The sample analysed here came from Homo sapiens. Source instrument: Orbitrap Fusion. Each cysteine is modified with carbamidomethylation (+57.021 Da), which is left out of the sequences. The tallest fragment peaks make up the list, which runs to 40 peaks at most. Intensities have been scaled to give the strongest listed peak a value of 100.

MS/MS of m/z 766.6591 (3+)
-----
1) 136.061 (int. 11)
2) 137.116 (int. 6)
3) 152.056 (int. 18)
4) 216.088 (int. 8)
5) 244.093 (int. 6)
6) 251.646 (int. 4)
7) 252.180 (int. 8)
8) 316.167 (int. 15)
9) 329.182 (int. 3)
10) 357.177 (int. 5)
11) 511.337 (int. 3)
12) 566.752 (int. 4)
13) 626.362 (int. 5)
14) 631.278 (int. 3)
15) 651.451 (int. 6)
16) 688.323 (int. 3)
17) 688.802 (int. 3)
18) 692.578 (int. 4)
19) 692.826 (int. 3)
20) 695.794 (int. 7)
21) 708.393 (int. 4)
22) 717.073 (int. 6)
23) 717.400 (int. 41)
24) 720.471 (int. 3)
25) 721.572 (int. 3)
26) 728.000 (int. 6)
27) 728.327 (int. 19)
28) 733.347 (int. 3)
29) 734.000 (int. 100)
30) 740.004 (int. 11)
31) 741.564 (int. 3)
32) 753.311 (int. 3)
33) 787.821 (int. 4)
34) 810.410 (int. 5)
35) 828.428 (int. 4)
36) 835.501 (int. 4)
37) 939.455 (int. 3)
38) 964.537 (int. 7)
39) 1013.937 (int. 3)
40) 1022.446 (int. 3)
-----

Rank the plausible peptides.
RQLLDS[Phospho]DEEQEEDEGRNR - 99%

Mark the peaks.
251.646 (y4++), 316.167 (y5++), 511.337 (b4), 566.752 (y9++), 626.362 (b5), 631.278 (y10++), 695.794 (y11++), 734.000 (precursor-H3PO4+++), 753.311 (y12++), 787.821 (y13-H3PO4++), 810.410 (b7-H3PO4), 939.455 (b8-H3PO4), 1022.446 (y17-H3PO4++)

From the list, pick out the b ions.
b4 and b5.

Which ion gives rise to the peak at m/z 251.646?
Peak at m/z 251.646, assigned y4++: the last 4 residues (GRNR), charge 2+.

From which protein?
Protein timeless homolog (TIMELESS, Q9UNS1), residues 1168 to 1185.